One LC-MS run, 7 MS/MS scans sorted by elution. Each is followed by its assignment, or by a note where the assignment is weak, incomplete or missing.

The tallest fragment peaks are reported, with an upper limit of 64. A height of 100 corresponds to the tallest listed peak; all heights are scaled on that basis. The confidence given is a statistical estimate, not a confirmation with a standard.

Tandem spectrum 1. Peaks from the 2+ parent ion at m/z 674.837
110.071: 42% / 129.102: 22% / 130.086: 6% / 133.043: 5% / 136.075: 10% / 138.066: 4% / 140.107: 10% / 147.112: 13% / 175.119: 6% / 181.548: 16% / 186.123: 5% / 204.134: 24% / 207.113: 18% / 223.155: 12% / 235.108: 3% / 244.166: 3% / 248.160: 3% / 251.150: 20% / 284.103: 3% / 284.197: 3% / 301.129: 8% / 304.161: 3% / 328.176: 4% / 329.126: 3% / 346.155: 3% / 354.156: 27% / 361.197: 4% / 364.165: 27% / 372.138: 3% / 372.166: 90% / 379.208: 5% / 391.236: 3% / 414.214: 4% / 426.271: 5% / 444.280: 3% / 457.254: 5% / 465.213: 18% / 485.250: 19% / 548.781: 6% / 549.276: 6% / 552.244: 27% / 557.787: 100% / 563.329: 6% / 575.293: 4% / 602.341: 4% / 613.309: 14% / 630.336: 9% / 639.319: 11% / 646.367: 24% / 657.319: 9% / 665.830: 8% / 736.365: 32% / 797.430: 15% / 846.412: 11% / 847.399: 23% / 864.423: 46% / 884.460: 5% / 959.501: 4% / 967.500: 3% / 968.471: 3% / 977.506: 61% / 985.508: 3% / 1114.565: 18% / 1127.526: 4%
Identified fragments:
147.112 y1 +K
204.134 y2 +G
364.165 y3 +C(+57.02)
465.213 y4 +T
552.244 y5 +S
736.365 y6 +K(+56.03)
864.423 y7 +Q
977.506 y8 +L
1114.565 y9 +H
557.787 y9^2+
639.319 y10^2+ +Y
235.108 b2 +AY
372.166 b3 +H
485.250 b4 +L
613.309 b5 +Q
797.430 b6 +K(+56.03)
884.460 b7 +S
985.508 b8 +T
129.102 y1-18
130.086 y1-17
186.123 y2-18
346.155 y3-18
846.412 y7-18
847.399 y7-17
959.501 y8-18
548.781 y9-18^2+
549.276 y9-17^2+
354.156 b3-18
967.500 b8-18
1127.526 b9-18
207.113 a2
457.254 a4
665.830 prec-18^2+
223.155 internal-HL-28
251.150 internal-HL
301.129 internal-YH
379.208 internal-HLQ
414.214 internal-YHL
426.271 internal-LQK(+56.03)
563.329 internal-HLQK(+56.03)
110.071 H immonium
133.043 C(cam) immonium
136.075 Y immonium
Proposed peptide: AYHLQK(+56.03)STC(+57.02)GK - probable, 90%
Intensity explained: 87%; From protein: Large ribosomal subunit protein eL37 (RPL37, P61927); Observed mass: 1347.659 Da

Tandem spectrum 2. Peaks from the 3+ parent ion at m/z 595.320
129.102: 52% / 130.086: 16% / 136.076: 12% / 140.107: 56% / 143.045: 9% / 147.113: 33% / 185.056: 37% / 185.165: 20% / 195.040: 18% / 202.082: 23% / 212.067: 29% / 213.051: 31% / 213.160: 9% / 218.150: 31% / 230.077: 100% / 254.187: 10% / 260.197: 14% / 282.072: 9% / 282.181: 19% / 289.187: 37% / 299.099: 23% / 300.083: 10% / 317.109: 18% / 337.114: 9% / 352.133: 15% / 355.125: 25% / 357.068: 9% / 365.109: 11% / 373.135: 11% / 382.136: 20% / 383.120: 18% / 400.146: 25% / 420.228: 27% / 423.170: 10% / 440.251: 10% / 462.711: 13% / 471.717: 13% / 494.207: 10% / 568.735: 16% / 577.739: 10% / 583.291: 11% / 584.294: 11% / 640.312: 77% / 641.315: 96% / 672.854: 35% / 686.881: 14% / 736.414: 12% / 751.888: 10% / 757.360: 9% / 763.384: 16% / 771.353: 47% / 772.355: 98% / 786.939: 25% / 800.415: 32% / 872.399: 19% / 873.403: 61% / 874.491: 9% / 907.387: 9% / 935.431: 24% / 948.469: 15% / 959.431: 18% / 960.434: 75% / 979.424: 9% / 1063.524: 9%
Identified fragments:
147.113 y1 +K
260.197 y2 +L
763.384 y7
935.431 y9 +GD
1063.524 y10 +K
672.854 y12^2+ +PK(+56.03)
751.888 y14^2+ +SA
800.415 y15^2+ +P
282.181 b2 +K(+56.03)P
440.251 b4 +SA
129.102 y1-18
130.086 y1-17
254.187 a2
Proposed peptide: K(+56.03)PSAPK(+56.03)KGDSSAEELK - outside chance, 35%; else another sequence or form - favoured, 65%
Observed mass: 1782.938 Da

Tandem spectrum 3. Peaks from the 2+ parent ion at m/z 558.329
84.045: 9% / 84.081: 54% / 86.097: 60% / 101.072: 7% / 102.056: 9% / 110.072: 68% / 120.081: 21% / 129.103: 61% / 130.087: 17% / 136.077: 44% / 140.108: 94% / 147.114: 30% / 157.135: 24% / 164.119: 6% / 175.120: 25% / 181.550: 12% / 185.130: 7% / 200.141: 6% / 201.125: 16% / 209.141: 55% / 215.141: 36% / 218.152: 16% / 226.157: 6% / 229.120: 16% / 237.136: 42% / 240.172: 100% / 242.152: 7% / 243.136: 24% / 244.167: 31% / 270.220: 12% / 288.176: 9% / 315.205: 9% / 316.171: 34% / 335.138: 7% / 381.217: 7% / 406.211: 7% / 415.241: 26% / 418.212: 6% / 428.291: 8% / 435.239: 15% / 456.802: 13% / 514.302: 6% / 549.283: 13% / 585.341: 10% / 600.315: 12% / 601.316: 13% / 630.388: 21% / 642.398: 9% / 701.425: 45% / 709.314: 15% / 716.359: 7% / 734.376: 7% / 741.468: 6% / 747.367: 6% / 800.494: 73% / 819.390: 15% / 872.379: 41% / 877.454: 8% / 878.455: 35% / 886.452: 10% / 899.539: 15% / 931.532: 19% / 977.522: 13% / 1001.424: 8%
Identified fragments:
147.114 y1 +K
244.167 y2 +P
428.291 y3 +K(+56.03)
630.388 y5 +TT
701.425 y6 +A
800.494 y7 +V
931.532 y8 +M
316.171 b2 +K(+56.03)M
415.241 b3 +V
129.103 y1-18
130.087 y1-17
226.157 y2-18
157.135 a1
288.176 a2
84.081 K-17 immonium
Proposed peptide: K(+56.03)MVATTK(+56.03)PK - probable, 90%
Intensity explained: 31%; From protein: Nucleolar and coiled-body phosphoprotein 1 (NOLC1, Q14978); Observed mass: 1114.643 Da

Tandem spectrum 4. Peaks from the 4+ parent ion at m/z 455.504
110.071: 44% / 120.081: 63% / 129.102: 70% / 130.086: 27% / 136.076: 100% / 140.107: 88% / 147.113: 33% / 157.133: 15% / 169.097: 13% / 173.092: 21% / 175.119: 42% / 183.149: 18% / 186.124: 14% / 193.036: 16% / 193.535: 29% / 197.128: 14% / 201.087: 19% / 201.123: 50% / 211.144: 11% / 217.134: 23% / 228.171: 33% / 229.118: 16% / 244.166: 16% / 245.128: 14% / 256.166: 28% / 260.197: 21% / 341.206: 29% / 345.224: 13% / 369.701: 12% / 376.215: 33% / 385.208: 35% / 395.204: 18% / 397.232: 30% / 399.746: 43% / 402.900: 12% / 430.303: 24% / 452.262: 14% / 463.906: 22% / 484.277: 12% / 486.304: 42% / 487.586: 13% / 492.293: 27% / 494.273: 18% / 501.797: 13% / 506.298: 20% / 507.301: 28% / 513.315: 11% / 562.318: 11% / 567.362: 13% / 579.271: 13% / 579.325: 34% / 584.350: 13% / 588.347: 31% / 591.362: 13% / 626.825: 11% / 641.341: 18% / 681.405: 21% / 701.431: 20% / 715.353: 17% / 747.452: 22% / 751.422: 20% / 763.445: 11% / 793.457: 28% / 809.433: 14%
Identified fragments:
147.113 y1 +K
260.197 y2 +L
430.303 y4 +AV
567.362 y5 +H
793.457 y7 +PE
397.232 y7^2+
402.900 y11^3+
256.166 b2 +K(+56.03)A
385.208 b3 +E
484.277 b4 +V
626.825 b11^2+
463.906 b12^3+ +H
487.586 b13^3+ +A
129.102 y1-18
130.086 y1-17
809.433 y15-17^2+
157.133 a1
228.171 a2
110.071 H immonium
Proposed peptide: K(+56.03)AEVEGKDLPEHAVLK - probable, 85%; else another sequence or form - outside chance, 15%
Intensity explained: 30%; From protein: Heterogeneous nuclear ribonucleoprotein U (HNRNPU, Q00839); Observed mass: 1817.987 Da

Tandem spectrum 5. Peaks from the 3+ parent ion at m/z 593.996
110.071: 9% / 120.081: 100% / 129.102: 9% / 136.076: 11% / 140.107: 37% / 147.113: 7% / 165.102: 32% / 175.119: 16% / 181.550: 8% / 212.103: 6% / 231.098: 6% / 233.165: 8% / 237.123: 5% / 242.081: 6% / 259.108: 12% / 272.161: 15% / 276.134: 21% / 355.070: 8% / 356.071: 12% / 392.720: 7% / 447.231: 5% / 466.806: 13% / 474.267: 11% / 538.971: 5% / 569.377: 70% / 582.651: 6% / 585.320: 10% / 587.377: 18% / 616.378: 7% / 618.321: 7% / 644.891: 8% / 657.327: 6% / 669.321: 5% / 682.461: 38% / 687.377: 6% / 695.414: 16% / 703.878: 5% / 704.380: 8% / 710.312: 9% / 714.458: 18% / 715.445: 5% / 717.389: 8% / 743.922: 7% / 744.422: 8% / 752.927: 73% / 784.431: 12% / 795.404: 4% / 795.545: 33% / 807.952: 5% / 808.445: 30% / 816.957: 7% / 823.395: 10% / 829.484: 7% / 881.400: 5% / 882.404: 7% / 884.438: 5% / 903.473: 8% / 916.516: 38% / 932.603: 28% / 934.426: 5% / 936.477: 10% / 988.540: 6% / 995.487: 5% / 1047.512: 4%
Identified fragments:
175.119 y1 +R
569.377 y4 +PK(+56.03)I
682.461 y5 +L
795.545 y6 +L
932.603 y7 +H
466.806 y7^2+
587.377 y9^2+ +GK(+56.03)
644.891 y10^2+ +D
695.414 y11^2+ +T
752.927 y12^2+ +D
816.957 y13^2+ +Q
276.134 b2 +FQ
743.922 y12-18^2+
744.422 y12-17^2+
807.952 y13-18^2+
808.445 y13-17^2+
259.108 b2-17
110.071 H immonium
120.081 F immonium
Proposed peptide: FQDTDGK(+56.03)HLLPK(+56.03)IR - probable, 90%
Intensity explained: 55%; From protein: 6-phosphogluconate dehydrogenase, decarboxylating (PGD, P52209); Observed mass: 1778.966 Da

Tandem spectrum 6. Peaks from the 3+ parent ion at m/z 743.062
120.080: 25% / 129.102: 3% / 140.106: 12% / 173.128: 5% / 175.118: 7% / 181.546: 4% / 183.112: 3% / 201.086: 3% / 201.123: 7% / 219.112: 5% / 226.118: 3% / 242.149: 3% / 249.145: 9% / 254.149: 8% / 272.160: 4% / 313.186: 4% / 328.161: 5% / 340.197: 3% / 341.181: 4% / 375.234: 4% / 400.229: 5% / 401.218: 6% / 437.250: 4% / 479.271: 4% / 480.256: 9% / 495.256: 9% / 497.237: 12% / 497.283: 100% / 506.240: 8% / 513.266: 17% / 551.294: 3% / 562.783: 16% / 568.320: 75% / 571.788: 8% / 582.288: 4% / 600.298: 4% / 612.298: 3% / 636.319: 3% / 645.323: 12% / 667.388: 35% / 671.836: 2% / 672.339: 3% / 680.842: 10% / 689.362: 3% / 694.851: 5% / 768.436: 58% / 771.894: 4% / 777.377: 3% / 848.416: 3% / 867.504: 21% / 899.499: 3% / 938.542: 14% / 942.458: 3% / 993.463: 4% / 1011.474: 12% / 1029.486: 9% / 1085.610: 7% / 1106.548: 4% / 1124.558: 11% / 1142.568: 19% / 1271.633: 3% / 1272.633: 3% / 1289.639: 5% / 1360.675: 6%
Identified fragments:
175.118 y1 +R
400.229 y4 +PGA
497.283 y5 +P
249.145 y5^2+
568.320 y6 +A
667.388 y7 +V
768.436 y8 +T
867.504 y9 +V
938.542 y10 +A
1085.610 y11 +F
201.086 b2 +EA
513.266 b5 +AGK(+56.03)
600.298 b6 +S
942.458 b10
1029.486 b11 +S
1142.568 b12 +L
571.788 b12^2+
1289.639 b13 +F
645.323 b13^2+
1360.675 b14 +A
680.842 b14^2+
480.256 y5-17
551.294 y6-17
495.256 b5-18
582.288 b6-18
1011.474 b11-18
506.240 b11-18^2+
1124.558 b12-18
562.783 b12-18^2+
1271.633 b13-18
636.319 b13-18^2+
671.836 b14-18^2+
771.894 b16-18^2+
173.128 internal-SL-28
183.112 internal-SL-18
201.123 internal-SL
219.112 internal-FA
226.118 internal-PGA
242.149 internal-GK(+56.03)
254.149 internal-K(+56.03)S-18
272.160 internal-K(+56.03)S
313.186 internal-AGK(+56.03)
120.080 F immonium
672.339 b14-18^2+ M+1
1272.633 b13-18 M+1
Proposed peptide: EAAGK(+56.03)SSGPTSLFAVTVAPPGAR - uncertain, 60%; else another sequence or form - uncertain, 40%
Observed mass: 2226.164 Da

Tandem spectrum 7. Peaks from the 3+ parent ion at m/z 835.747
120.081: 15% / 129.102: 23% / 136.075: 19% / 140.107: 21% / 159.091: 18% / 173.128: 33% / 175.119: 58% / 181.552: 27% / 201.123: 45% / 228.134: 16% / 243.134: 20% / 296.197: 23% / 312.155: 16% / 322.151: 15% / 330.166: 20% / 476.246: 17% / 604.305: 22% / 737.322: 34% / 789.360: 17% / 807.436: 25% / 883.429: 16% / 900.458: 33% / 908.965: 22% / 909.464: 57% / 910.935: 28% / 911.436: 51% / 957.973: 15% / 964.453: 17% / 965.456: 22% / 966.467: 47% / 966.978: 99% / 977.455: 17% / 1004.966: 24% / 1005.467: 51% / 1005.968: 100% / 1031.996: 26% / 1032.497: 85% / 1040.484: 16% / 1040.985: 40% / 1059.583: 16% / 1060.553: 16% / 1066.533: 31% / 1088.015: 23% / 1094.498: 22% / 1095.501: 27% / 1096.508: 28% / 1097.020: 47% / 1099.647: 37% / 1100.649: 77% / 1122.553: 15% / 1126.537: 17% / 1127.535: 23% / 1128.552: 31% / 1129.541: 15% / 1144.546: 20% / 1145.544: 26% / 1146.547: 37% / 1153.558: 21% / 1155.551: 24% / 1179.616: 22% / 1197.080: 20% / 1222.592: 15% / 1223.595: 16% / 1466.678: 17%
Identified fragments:
175.119 y1 +R
1060.553 y8
908.965 y15^2+
966.467 y16^2+ +N(+0.98)
1031.996 y17^2+ +M
1096.508 y18^2+ +E
201.123 b2 +IS
1144.546 y19-17^2+
296.197 b3-18
173.128 a2
312.155 internal-SIE-18
330.166 internal-SIE
136.075 Y immonium
966.978 y16^2+ M+1
Proposed peptide: ISIEMN(+0.98)GTLEDQLSHLKQYER - probable, 90%
Intensity explained: 25%; From protein: Alpha-actinin-4 (ACTN4, O43707); Observed mass: 2504.219 Da

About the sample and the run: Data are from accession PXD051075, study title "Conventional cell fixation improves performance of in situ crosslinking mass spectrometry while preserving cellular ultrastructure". Species listed for the study: Escherichia coli and Homo sapiens. Conditions of this sample: strain: A549; material: cells; treatment: 4% formaldehyde fixation; dose: 1 mM labeling reagent; time: 30 min labeling; medium: Ham's F-12K with 10% FBS. The digest was prepared with trypsin. MS2 spectra: HCD, acquired on Orbitrap Eclipse.